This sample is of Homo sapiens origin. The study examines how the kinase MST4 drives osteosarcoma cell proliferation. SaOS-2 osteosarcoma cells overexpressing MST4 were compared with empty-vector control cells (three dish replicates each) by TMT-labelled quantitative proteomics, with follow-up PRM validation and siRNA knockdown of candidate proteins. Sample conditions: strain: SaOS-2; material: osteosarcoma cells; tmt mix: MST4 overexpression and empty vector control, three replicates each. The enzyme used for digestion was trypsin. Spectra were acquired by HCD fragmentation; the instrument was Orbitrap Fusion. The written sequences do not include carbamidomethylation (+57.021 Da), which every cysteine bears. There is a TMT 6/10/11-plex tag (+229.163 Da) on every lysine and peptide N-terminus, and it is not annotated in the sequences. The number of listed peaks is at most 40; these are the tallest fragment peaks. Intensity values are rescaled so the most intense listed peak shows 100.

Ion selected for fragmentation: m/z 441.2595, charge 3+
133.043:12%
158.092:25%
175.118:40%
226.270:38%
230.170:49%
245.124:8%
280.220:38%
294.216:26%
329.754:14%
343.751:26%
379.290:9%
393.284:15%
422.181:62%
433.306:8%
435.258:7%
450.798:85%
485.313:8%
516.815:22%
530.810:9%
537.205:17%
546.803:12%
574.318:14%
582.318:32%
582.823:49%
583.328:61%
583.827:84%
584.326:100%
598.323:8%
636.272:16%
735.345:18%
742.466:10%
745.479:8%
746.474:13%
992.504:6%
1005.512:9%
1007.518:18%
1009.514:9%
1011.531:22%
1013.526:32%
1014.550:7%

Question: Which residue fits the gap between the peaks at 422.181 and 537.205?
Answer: The residue matching the gap of 115.024 is aspartate (D), residue mass 115.027.

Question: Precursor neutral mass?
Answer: From (m/z − 1.00728) × 3 we get 1320.757 Da.

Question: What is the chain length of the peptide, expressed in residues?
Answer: 7 residues long.

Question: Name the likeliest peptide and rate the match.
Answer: KVVDCSR [confident]

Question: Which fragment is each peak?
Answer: 133.043 Imm-C(cam), 158.092 y1-NH3, 175.118 y1, 230.170 whole tag, 245.124 y2-NH3, 294.216 b1++, 343.751 b2++, 393.284 b3++, 422.181 y3, 435.258 prec-H2O+++, 450.798 b4++, 530.810 b5++, 537.205 y4, 636.272 y5, 735.345 y6

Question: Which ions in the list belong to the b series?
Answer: b1, b2, b3, b4 and b5.